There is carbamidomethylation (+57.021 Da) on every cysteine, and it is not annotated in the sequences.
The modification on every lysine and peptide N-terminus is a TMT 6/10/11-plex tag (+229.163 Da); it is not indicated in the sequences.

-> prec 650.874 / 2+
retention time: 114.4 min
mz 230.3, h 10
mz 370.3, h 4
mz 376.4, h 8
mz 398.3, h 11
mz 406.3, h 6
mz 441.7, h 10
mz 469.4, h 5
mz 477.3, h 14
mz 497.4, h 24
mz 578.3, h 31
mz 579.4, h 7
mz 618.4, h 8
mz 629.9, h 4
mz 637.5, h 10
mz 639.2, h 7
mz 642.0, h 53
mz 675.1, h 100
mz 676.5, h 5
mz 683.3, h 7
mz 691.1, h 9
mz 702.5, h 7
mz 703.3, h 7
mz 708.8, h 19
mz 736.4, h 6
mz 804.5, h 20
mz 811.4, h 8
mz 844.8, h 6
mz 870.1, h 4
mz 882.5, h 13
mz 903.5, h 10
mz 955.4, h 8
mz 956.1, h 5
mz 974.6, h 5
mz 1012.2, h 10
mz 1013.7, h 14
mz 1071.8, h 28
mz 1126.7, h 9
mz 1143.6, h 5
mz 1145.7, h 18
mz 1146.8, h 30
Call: PAVWQAMLR
How sure: 0.99
Runners-up: nothing close
Organism: Paratrimastix pyriformis | Residues the ladder does not order: none
Peak identities: 618.4 is y5, 804.5 is y6, 903.5 is y7, 974.6 is y8, 398.3 is b2, 497.4 is b3, 683.3 is b4, 811.4 is b5, 882.5 is b6, 1013.7 is b7, 1126.7 is b8, 370.3 is a2, 469.4 is a3, 642.0 is prec-H2O++

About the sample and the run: The sample is from Paratrimastix pyriformis. Conditions of this sample: material: cells; tmt channels: differential centrifugation subcellular fractions (LOPIT). Cleaved with trypsin. These are CID spectra acquired on Orbitrap Fusion. The fragment scans are low resolution (about ±0.5 m/z).